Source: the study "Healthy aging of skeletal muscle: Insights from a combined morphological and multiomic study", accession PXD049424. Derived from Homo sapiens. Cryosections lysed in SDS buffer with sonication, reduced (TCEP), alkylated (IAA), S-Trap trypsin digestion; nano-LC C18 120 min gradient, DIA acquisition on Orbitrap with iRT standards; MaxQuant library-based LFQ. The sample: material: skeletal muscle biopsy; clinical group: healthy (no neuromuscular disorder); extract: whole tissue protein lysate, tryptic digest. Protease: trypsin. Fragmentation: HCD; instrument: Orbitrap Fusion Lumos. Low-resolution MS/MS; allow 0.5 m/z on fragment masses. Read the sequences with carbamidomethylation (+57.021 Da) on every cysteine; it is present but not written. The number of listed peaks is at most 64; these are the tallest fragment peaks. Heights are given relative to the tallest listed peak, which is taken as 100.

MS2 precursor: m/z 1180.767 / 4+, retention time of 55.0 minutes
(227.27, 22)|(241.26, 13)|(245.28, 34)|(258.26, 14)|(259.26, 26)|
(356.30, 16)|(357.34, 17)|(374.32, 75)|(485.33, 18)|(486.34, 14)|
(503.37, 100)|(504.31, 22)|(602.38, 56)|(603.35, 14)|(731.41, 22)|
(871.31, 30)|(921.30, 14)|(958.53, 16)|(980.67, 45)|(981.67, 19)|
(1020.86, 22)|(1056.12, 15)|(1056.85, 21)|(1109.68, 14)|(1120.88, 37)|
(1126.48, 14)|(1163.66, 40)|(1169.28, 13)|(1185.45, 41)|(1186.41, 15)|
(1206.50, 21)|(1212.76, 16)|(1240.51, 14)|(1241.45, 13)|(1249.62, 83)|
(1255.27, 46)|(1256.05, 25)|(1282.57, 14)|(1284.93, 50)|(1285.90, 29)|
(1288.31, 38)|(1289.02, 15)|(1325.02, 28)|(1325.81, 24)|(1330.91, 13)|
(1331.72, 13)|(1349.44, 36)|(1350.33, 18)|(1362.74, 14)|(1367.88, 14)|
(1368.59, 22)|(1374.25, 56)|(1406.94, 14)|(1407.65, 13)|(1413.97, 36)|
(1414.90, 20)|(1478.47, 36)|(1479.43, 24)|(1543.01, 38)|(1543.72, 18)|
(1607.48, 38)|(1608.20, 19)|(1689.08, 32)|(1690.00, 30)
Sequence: [Acetyl]-SDEEVEQVEEQYEEEEEAQEEAAEVHEEVHEPEEKPRPK (confidence 99%)
Modified residues: acetylation on the N-terminus | Bond coverage: 22 of 38 | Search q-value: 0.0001 | Protein's organism: Homo sapiens | Order not shown by the fragments: S1-D2, A18-Q19, A23-V25, H26-H30, P32-K39
Ion assignments: 980.67: y8 | 1109.68: y9 +E | 871.31: y14 2+ | 1020.86: y17 2+ +AEV | 1056.12: y18 2+ +A | 1120.88: y19 2+ +E | 1185.45: y20 2+ +E | 1284.93: y22 2+ +AQ | 1349.44: y23 2+ +E | 1413.97: y24 2+ +E | 1478.47: y25 2+ +E | 1543.01: y26 2+ +E | 1607.48: y27 2+ +E | 1689.08: y28 2+ +Y | 1126.48: y28 3+ | 1169.28: y29 3+ +Q | 1255.27: y31 3+ +EE | 1288.31: y32 3+ +V | 1330.91: y33 3+ +Q | 1406.94: y35 3+ +VE | 245.28: b2 +[Acetyl]-SD | 374.32: b3 +E | 503.37: b4 +E | 602.38: b5 +V | 731.41: b6 +E | 958.53: b8 +QV | 356.30: b3-H2O | 485.33: b4-H2O | 227.27: b2-H2O or y2-NH3 | 1367.88: b23-H2O 2+ or y34-H2O 3+ | 504.31: b4 13C | 603.35: b5 13C | 981.67: y8 13C